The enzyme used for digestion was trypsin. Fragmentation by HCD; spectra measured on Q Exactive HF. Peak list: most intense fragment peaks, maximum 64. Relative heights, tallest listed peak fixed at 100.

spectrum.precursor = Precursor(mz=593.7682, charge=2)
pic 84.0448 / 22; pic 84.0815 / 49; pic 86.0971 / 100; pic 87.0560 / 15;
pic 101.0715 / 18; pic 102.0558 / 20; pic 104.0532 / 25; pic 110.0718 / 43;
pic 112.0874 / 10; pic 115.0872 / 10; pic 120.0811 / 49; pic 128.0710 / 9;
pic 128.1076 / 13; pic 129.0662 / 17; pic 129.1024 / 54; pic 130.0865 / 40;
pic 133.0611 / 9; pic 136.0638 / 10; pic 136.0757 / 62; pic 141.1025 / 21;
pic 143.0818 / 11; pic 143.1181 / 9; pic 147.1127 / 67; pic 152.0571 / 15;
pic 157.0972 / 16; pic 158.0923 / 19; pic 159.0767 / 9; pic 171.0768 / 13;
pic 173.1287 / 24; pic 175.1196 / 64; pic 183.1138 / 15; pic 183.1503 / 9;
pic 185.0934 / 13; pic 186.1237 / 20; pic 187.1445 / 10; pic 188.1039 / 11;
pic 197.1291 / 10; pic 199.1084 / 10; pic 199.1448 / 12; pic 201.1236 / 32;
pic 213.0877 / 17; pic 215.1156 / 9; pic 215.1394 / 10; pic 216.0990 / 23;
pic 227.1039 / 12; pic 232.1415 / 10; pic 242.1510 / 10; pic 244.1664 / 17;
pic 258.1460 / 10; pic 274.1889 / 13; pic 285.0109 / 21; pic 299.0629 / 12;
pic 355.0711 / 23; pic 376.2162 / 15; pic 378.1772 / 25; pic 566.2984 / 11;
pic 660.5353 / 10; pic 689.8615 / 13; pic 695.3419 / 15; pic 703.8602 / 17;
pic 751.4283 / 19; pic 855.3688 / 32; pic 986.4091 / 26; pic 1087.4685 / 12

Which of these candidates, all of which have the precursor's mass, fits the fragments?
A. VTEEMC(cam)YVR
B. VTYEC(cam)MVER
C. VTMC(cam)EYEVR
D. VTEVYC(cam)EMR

(C)

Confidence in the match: confident
Fragment ions: 175.12 y1, 136.08 imm Y, 855.37 y6, 201.12 b2, 986.41 y7, 104.05 imm M, 173.13 a2, 84.04 imm E-H2O, 102.06 imm E, 158.09 y1-NH3, 695.34 y5, 183.11 b2-H2O, 274.19 y2, 1087.47 y8, 566.30 y4, 112.09 imm R-NH3